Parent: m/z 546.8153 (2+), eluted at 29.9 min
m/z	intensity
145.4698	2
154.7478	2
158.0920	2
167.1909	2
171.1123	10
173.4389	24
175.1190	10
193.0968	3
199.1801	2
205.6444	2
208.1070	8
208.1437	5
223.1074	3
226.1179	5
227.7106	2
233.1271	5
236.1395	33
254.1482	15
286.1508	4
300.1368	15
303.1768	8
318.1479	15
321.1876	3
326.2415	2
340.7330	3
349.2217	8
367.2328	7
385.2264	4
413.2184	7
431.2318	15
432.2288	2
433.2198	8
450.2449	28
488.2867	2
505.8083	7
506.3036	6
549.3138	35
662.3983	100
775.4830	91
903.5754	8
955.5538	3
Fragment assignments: {"y1+": 175.1190, "y3+": 303.1768, "y4+": 450.2449, "y5+": 549.3138, "y6+": 662.3983, "y7+": 775.4830, "y8+": 903.5754, "b2+": 318.1479, "b3+": 431.2318, "y1-NH3+": 158.0920, "y3-NH3+": 286.1508, "y4-NH3+": 433.2198, "b2-CH4SO+": 254.1482, "b2-H2O+": 300.1368, "b3-CH4SO+": 367.2328, "b3-H2O+": 413.2184, "internal-ILV": 326.2415}
Call: (+42.01)-M(+15.99)KILVFGAR
Match confidence: secure
Chemical formula: C50H85N13O12S; Calculated mass: 1091.6161 Da; Explained intensity: 72%; Bond coverage: 7 of 8; Neutral mass: 1091.616 Da

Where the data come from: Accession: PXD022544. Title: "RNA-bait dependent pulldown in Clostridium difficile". Sample origin: Clostridioides difficile 630. Sample conditions: strain: 630; material: cell lysate; extract: RNA-bait pull-down eluate (streptavidin beads). The proteins underwent trypsin digestion. Acquisition details: instrument Orbitrap Fusion, fragmentation HCD.